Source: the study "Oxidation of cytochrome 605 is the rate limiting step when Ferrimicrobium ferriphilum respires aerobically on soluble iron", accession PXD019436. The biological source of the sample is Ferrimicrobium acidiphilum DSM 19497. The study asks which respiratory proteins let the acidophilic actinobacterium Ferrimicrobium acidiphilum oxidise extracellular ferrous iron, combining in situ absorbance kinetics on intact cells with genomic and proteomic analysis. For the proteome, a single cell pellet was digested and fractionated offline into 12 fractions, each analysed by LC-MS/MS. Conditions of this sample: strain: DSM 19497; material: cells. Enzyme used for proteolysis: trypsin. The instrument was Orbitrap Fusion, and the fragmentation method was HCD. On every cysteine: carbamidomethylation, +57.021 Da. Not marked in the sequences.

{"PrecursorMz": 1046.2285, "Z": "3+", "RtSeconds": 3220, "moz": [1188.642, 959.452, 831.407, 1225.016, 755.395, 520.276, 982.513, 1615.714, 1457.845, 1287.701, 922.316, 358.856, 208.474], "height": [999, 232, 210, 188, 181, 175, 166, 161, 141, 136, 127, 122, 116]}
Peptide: IGEDVAAVIVEPVAANMGLVPASAGFLQELR (tentative, 60%); alternatively anything else (tentative, 40%)
Measured neutral mass: 3135.664 Da
Fragment annotation: 1188.64 -> y11 | 1287.70 -> y12 | 755.40 -> b8